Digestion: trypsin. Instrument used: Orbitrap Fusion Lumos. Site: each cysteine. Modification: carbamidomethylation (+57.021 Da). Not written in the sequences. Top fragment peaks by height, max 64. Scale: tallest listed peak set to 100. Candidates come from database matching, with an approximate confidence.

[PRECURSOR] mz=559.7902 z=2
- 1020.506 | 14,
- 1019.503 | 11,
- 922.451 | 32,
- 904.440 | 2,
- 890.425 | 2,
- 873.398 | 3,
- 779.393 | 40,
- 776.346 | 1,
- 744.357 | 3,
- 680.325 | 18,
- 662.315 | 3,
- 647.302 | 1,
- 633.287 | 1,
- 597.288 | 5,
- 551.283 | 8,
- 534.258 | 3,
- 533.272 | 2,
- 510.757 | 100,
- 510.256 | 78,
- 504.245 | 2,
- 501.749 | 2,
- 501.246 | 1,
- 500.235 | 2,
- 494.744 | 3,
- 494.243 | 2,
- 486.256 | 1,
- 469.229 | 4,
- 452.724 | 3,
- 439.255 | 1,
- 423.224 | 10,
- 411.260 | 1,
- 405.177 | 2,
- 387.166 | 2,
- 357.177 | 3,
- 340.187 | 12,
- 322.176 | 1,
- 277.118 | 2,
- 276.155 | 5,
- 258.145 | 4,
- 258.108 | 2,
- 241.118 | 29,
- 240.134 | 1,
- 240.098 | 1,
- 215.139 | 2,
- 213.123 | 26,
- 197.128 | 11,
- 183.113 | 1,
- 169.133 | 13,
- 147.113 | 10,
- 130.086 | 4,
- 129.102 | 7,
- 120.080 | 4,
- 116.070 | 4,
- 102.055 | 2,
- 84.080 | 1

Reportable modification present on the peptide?
Reportable modification: yes; methylation on E3.

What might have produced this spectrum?
VPE[Methyl]VEQFEK (highly likely)

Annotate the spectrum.
510.26 is y8++ | 779.39 is y6+ | 922.45 is y7+ | 241.12 is int PE[Methyl] | 213.12 is int PE[Methyl]-CO | 680.33 is y5+ | 1020.51 is y8+ M+1 | 169.13 is a2+ | 340.19 is b3+ | 1019.50 is y8+ | 197.13 is b2+ | 147.11 is y1+ | 423.22 is y3+ | 551.28 is y4+ | 129.10 is y1-H2O+ | 276.16 is y2+ | 597.29 is int PE[Methyl]VEQ | 130.09 is y1-NH3+ | 469.23 is int PE[Methyl]VE | 258.15 is y2-H2O+ | 120.08 is Imm-F | 744.36 is int PE[Methyl]VEQF | 662.32 is y5-H2O+ | 452.72 is y7-H2O++ | 534.26 is y4-NH3+ | 357.18 is int VEQ | 533.27 is y4-H2O+ | 258.11 is int EQ | 102.06 is Imm-E | 387.17 is int EQF-H2O | 904.44 is y7-H2O+ | 500.24 is int E[Methyl]VEQ | 277.12 is int FE | 405.18 is int EQF | 504.25 is int VEQF | 322.18 is b3-H2O+ | 84.08 is Imm-K-NH3 | 439.26 is b4+ | 501.25 is y8-H2O++ | 240.10 is int EQ-H2O | 411.26 is a4+